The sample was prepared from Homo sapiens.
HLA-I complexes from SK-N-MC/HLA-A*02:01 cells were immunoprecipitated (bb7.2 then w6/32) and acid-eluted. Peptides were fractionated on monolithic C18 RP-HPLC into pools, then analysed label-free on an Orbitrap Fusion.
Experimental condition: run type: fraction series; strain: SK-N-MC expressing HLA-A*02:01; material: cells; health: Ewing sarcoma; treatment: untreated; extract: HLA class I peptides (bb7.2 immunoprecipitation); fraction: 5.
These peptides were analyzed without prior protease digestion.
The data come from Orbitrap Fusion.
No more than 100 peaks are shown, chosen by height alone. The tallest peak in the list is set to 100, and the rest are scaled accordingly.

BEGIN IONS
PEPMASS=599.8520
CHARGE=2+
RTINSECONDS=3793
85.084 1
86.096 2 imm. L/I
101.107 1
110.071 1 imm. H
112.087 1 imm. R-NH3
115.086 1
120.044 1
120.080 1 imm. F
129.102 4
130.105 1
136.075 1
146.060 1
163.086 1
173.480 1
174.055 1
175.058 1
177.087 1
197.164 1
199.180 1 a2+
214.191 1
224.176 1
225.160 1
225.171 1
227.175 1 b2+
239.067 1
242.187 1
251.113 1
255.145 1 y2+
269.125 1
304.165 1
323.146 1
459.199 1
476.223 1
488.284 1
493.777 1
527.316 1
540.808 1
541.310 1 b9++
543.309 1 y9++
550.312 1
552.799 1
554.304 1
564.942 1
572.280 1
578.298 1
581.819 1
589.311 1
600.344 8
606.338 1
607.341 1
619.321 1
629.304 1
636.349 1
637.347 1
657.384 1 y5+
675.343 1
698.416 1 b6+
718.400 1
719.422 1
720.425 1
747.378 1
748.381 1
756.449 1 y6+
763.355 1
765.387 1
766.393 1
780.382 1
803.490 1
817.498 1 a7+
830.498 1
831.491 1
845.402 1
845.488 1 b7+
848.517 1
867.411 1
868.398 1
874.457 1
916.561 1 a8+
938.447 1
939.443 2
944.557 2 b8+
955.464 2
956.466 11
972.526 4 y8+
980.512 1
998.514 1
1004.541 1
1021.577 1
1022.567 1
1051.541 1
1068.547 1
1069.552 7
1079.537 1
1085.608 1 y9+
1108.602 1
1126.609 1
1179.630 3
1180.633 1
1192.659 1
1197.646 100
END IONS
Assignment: ILSEVRFVHV, probability 60%; or something unlisted, probability 40%
Neutral mass: 1197.689 Da